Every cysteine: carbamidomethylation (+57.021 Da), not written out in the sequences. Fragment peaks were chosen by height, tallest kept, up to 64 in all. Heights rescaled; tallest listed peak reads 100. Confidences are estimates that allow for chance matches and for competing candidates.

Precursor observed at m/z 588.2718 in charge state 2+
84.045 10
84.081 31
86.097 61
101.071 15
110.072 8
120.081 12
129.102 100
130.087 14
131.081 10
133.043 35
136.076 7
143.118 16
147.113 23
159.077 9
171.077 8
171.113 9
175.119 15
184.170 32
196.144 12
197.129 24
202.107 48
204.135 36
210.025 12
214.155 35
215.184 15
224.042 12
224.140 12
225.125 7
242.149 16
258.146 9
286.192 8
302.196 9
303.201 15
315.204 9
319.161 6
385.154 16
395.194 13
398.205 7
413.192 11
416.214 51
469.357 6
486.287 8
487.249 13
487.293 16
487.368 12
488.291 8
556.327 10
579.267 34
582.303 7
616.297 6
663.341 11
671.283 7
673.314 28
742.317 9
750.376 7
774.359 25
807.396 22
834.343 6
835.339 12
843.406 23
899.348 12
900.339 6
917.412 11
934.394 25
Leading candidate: QLCTGEAPDGK
Estimated confidence: 0.99
Runners-up: none found
Modifications: only the fixed ones | Chemical formula: C47H78N14O19S | Theoretical neutral mass: 1174.5288 Da | Mass error: +0.2 ppm | Share of listed intensity explained: 55% | Cleavages seen: 9 of 10 | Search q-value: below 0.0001 | From protein: peptidylprolyl isomerase (Esi_0197_0055, D8LHP1) | Protein's organism: Ectocarpus siliculosus | Precursor neutral mass: 1174.529 Da | Order not shown by the fragments: Q1-L2
Matched peaks: 84.045 -> imm(E-H2O) | 84.081 -> imm(K-NH3) | 86.097 -> imm(L/I) | 101.071 -> a1 | 129.102 -> y1-H2O | 130.087 -> y1-NH3 | 133.043 -> imm(C(cam)) | 147.113 -> y1 | 204.135 -> y2 | 214.155 -> a2 | 224.140 -> b2-H2O | 225.125 -> b2-NH3 | 242.149 -> b2 | 319.161 -> y3 | 385.154 -> b3-NH3 | 398.205 -> y4-H2O | 416.214 -> y4 | 487.249 -> y5 | 579.267 -> p-H2O²⁺ | 616.297 -> y6 | 671.283 -> b6-H2O | 673.314 -> y7 | 742.317 -> b7-H2O | 774.359 -> y8 | 934.394 -> y9

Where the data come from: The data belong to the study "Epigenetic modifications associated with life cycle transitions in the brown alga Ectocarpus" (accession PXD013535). Species sampled: Ectocarpus siliculosus. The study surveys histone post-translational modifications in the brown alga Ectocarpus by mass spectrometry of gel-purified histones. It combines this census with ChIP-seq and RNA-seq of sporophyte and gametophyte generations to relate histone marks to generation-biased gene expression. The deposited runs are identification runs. Peptides were generated by digestion with trypsin. Acquisition details: instrument Q Exactive HF-X, fragmentation HCD.